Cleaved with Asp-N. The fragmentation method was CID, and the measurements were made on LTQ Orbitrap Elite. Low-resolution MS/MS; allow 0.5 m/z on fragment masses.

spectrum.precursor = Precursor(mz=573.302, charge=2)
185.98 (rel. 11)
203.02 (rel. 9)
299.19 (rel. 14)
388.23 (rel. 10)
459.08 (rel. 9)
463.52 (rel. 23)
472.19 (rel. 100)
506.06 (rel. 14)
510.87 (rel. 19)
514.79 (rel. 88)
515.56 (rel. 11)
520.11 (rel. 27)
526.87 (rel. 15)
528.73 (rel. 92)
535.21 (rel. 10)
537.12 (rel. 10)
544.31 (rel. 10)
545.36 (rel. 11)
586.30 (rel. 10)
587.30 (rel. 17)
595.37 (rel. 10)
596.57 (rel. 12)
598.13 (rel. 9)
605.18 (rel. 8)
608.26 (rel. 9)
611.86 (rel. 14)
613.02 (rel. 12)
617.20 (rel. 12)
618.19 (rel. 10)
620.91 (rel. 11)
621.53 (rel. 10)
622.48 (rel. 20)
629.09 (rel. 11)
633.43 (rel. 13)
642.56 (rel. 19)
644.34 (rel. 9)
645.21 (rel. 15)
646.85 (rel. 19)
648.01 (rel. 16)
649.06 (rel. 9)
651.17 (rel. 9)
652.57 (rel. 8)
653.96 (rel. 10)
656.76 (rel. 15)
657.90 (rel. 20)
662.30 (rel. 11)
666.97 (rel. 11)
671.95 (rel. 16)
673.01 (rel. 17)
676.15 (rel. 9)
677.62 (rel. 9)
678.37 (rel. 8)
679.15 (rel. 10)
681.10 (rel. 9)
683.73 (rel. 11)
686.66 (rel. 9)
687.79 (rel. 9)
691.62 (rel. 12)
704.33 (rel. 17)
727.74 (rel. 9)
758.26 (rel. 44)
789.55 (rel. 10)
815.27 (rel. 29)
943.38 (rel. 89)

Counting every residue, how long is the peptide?
10 residues in total.

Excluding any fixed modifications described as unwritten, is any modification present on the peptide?
Yes, the peptide bears carbamidomethylation on C4.

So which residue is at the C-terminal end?
A, alanine.

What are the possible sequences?
DLQC[Carbamidomethyl]QLGKLA
Reliability: 99%

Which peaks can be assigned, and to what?
472.19 (b(8)++), 528.73 (b(9)++), 943.38 (b(8)+), 758.26 (b(6)+), 815.27 (b(7)+), 645.21 (b(5)+), 388.23 (y(4)+), 789.55 (y(7)+), 203.02 (y(2)+)